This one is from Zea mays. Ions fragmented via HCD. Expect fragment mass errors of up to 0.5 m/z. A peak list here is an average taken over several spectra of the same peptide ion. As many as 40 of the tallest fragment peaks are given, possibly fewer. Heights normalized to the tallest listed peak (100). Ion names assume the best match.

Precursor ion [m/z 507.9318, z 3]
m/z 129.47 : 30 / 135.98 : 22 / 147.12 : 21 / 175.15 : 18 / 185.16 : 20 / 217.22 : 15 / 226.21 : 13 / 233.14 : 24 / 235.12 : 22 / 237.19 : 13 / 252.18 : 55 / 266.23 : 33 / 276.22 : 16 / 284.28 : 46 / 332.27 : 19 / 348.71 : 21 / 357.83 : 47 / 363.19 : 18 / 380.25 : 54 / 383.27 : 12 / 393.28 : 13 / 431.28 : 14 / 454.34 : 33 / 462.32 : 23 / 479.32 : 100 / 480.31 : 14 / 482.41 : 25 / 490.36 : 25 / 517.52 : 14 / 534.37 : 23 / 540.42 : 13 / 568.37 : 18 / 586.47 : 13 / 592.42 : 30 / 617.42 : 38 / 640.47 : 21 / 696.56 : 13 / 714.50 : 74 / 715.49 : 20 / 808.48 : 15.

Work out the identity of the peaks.
ion	m/z
y1 +K	147.12
y2 +H	284.28
y3 +V	383.27
y4 +A	454.34
y5 +Y	617.42
y6 +P	714.50
y6^2	357.83
b2 +NH	252.18
b3 +Q	380.25
b4 +V	479.32
b5 +L	592.42
b7 +TD	808.48
y2-18	266.23
b2-17	235.12
b3-17	363.19
b4-17	462.32
b4+i	480.31
y6+i	715.49

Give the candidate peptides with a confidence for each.
- NHQVLTDPYAVHK | 99%